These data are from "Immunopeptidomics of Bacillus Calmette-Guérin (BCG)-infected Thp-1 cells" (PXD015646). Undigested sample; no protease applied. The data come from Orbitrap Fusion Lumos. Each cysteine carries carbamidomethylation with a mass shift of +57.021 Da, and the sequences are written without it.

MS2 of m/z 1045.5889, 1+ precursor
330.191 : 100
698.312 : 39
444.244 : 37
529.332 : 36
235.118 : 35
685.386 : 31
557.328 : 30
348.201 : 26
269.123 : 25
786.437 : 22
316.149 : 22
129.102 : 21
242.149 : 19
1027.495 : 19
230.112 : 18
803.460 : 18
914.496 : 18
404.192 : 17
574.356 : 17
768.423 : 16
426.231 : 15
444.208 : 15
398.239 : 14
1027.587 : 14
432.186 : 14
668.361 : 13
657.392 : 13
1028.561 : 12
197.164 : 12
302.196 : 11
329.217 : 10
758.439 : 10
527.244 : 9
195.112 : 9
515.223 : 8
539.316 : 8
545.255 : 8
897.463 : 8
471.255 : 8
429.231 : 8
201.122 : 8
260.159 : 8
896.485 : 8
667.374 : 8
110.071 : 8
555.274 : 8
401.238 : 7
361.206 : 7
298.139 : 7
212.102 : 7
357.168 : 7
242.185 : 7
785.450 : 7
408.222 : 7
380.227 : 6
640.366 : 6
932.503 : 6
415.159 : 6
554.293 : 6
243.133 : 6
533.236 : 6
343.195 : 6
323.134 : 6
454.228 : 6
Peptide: KLSDLQTQL (0.99)
Mods: none; Formula: C45H80N12O16; Calculated mass: 1044.5815 Da; Explained intensity: 42%; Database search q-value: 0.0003; Measured neutral mass: 1044.582 Da
Fragment annotation: y2-H2O (242.149) | b2 (242.185) | y2 (260.159) | int(LSD-H2O) (298.139) | int(LSD) (316.149) | b3 (329.217) | y3-H2O (343.195) | y3 (361.206) | b4-H2O (426.231) | int(LSDL) (429.231) | int(SDLQ) (444.208) | b4 (444.244) | y4-H2O (471.255) | a5 (529.332) | b5-H2O (539.316) | b5 (557.328) | a6 (657.392) | b6-H2O (667.374) | b6-NH3 (668.361) | b6 (685.386) | a7 (758.439) | b7-H2O (768.423) | b7 (786.437) | b8-H2O (896.485) | b8-NH3 (897.463) | b8 (914.496) | parent-NH3 (1028.561)